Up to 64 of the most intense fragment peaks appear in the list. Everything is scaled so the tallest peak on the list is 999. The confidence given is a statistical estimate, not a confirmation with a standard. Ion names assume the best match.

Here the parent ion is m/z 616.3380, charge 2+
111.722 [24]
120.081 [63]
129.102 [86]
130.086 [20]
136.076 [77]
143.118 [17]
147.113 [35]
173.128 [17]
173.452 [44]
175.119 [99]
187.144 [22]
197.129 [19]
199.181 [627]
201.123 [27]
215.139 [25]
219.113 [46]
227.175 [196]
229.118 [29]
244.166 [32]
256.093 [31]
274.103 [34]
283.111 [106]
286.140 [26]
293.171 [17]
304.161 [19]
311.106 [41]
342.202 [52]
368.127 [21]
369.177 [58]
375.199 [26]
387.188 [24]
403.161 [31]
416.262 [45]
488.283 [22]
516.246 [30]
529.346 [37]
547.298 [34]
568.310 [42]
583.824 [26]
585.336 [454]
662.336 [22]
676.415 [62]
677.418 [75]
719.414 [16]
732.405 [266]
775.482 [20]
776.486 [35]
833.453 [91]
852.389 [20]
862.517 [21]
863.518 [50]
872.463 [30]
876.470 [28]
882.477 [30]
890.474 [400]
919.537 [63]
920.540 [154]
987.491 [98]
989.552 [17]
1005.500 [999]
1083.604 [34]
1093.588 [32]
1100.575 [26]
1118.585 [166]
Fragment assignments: 175.119 [y1], 304.161 [y2], 375.199 [y3], 488.283 [y4], 585.336 [y5], 293.171 [y5^2], 732.405 [y6], 833.453 [y7], 890.474 [y8], 1005.500 [y9], 1118.585 [y10], 227.175 [b2], 342.202 [b3], 568.310 [y5-NH3], 872.463 [y8-H2O], 987.491 [y9-H2O], 1100.575 [y10-H2O], 199.181 [a2], 201.123 [int(LD-CO)], 229.118 [int(LD)], 256.093 [int(DGT-H2O)], 274.103 [int(DGT)], 286.140 [int(LDG)], 387.188 [int(LDGT)], 120.081 [imm. F]
Assignment: ILDGTFPLAER
Confidence: 99%
Elemental formula: C56H90N14O17; Monoisotopic mass: 1230.6608 Da; Share of listed intensity explained: 71%; Bond coverage: 10 of 10; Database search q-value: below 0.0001; Taxon: Sulfurospirillum multivorans; Observed mass: 1230.661 Da; Order not shown by the fragments: none

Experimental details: The study covers Sulfurospirillum multivorans and Sulfurospirillum cavolei NBRC 109482. Proteomics of Sulfurospirillum multivorans and Sulfurospirillum cavolei to study fermentative hydrogen production. Cells were grown on pyruvate alone (fermentation) or pyruvate with fumarate as electron acceptor (respiration), and their proteomes were compared to identify the hydrogenase and enzymes involved in fermentation. Conditions of this sample: material: cells; extract: crude extract, short SDS gel cleanup. enzyme=trypsin. Instrument = Orbitrap Fusion; fragmentation = HCD.